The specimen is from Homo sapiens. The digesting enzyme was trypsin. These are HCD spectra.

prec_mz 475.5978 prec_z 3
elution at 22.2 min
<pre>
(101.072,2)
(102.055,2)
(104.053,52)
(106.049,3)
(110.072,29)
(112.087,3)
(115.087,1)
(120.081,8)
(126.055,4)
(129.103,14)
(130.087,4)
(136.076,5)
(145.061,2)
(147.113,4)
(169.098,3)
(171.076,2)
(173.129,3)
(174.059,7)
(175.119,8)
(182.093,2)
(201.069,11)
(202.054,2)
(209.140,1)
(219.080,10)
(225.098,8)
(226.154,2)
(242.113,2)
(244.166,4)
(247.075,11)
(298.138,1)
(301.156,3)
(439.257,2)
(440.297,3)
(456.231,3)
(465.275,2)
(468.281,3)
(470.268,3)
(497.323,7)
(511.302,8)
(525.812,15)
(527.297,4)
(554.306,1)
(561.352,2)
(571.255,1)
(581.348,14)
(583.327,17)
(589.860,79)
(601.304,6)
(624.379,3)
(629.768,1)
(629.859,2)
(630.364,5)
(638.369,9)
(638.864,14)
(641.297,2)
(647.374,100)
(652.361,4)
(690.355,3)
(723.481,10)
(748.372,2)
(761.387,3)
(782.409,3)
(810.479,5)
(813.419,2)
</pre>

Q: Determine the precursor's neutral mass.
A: 1423.772 Da, from (m/z − 1.00728) × 3.

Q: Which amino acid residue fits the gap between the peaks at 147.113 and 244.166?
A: A gap of 97.053 fits proline (P), residue mass 97.053.

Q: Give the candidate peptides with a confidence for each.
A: MN[Deamidated]GQNRPLIRPK
Certainty: almost certain, 99%

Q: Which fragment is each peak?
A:
- immonium Q, 101.072
- immonium M, 104.053
- immonium R-NH3, 112.087
- y(1)-H2O, 129.103
- y(1)-NH3, 130.087
- y(1), 147.113
- a(2), 219.080
- y(2)-H2O, 226.154
- y(2), 244.166
- b(2), 247.075
- y(7)++, 440.297
- internal GQNR, 456.231
- y(8)++, 497.323
- y(9)++, 561.352
- y(10)-NH3++, 581.348
- y(10)++, 589.860
- y(11)-NH3++, 638.864
- y(11)++, 647.374

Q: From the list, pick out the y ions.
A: y1, y2, y7, y8, y9, y10 and y11.

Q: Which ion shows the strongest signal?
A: That's y(11)++ at m/z 647.374, in other words the last 11 residues (NGQNRPLIRPK), charge 2+.